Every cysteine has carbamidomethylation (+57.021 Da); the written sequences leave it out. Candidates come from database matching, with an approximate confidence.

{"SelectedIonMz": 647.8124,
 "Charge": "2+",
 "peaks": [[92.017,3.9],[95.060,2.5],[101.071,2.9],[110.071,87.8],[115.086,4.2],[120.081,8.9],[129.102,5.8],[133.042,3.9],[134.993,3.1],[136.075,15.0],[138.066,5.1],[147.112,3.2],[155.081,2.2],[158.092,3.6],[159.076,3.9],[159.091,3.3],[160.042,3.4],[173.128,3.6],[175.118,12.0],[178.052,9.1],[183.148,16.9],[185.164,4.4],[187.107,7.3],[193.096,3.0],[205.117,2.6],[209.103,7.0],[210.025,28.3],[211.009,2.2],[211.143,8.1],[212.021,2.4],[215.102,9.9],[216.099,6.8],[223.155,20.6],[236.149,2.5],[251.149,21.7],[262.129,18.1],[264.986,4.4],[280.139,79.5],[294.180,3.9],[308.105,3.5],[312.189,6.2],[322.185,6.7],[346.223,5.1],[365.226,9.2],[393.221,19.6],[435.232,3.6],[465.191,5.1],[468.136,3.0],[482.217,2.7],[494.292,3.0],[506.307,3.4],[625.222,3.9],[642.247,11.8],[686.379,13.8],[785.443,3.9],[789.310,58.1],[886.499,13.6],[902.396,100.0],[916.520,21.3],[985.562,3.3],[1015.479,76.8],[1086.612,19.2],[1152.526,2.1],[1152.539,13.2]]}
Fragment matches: 175.118 y1 +R | 322.185 y2 +F | 482.217 y3 +C | 642.247 y4 +C | 789.310 y5 +F | 902.396 y6 +I | 1015.479 y7 +L | 1152.539 y8 +H | 280.139 b3 +AAH | 393.221 b4 +L | 506.307 b5 +I | 158.092 y1-NH3 | 465.191 y3-NH3 | 625.222 y4-NH3 | 262.129 b3-H2O | 115.086 a2 | 365.226 a4 | 209.103 AH internal | 223.155 HL-CO internal | 251.149 HL internal | 308.105 FC internal | 468.136 FCC internal | 110.071 imm H | 120.081 imm F | 133.042 imm C(cam)
Call: AAHLIFCCFR
Conf.: very strong, 99%
Elemental formula: C58H87N17O13S2
Precursor error: -0.6 ppm
Cleavages seen: 8 of 9
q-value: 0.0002
Specificity: one end was not made by the enzyme

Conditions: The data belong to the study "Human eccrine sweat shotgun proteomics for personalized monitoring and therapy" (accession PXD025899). Biological source: Homo sapiens. Protease for the digest: trypsin. Instrument = Q Exactive Plus. The peak lists were processed by MaxQuant, which moves fragments of known charge to their 1+ m/z.